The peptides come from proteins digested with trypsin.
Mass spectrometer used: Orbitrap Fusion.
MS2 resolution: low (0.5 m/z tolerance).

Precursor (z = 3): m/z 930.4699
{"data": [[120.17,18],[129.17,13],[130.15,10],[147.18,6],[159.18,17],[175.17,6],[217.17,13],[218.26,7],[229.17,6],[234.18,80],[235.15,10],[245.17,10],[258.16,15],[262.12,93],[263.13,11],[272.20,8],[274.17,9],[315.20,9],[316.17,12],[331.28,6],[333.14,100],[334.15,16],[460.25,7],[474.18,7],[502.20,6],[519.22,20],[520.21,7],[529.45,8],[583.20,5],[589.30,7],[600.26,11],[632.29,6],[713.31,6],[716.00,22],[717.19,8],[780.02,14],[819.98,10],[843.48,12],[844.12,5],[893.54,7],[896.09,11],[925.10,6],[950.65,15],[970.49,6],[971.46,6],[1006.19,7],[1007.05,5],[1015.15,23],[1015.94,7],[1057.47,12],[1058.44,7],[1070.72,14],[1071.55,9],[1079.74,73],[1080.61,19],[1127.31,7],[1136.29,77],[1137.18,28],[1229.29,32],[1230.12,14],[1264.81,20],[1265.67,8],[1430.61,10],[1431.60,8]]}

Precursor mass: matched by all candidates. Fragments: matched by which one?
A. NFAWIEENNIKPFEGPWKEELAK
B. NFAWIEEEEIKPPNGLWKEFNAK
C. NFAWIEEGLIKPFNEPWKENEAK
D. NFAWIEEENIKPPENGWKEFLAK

The answer is A, NFAWIEENNIKPFEGPWKEELAK.

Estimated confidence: high
Interpreted peaks: 147.18 = y1, 331.28 = y3, 460.25 = y4, 589.30 = y5, 1057.47 = y9, 529.45 = y9(2+), 1430.61 = y12, 716.00 = y12(2+), 780.02 = y13(2+), 893.54 = y15(2+), 950.65 = y16(2+), 1015.15 = y17(2+), 1079.74 = y18(2+), 1136.29 = y19(2+), 1229.29 = y20(2+), 819.98 = y20(3+), 1264.81 = y21(2+), 843.48 = y21(3+), 262.12 = b2, 333.14 = b3, 519.22 = b4, 632.29 = b5, 129.17 = y1-H2O, 1006.19 = y17-H2O(2+), 1070.72 = y18-H2O(2+), 1127.31 = y19-H2O(2+), 245.17 = b2-NH3, 315.20 = b3-H2O, 316.17 = b3-NH3, 502.20 = b4-NH3, 234.18 = a2, 120.17 = immonium F, 159.18 = immonium W, 520.21 = b4 13C, 1058.44 = y9 13C, 1431.60 = y12 13C